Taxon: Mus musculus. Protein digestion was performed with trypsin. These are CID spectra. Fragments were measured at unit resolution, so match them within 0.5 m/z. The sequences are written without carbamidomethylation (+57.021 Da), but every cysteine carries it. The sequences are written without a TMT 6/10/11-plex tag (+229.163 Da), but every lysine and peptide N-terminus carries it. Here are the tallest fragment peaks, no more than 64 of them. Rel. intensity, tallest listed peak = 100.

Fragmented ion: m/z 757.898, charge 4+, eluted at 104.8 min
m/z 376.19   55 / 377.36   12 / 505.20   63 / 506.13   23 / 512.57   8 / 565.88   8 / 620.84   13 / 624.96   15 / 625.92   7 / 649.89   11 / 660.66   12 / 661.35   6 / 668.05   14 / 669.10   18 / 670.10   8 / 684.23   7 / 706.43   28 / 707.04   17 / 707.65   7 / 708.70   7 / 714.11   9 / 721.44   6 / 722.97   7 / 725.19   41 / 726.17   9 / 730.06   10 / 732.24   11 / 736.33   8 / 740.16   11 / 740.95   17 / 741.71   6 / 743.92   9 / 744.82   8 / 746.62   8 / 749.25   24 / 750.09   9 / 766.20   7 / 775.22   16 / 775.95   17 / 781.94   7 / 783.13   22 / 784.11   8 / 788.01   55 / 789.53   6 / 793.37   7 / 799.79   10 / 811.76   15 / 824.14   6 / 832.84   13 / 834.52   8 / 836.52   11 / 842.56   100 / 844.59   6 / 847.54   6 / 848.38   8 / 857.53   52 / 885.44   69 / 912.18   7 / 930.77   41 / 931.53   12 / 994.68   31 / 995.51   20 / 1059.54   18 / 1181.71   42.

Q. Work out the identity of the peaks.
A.
* 376.19 = y1 +K
* 505.20 = y2 +E
* 668.05 = y3 +Y
* 783.13 = y4 +D
* 912.18 = y5 +E
* 740.16 = y9^2+
* 624.96 = b9^2+
* 660.66 = b10^2+ +A
* 725.19 = b11^2+ +E
* 775.22 = b12^2+ +T
* 930.77 = b14^2+ +YF
* 994.68 = b15^2+ +Q
* 377.36 = y1 isotope
* 506.13 = y2 isotope
* 784.11 = y4 isotope

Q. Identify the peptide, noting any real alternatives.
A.
#1 ALPLFLHQVAETYFQEEDYEK	99%

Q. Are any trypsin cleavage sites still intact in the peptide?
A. No.

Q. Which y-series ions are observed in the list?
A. y1, y2, y3, y4, y5 and y9.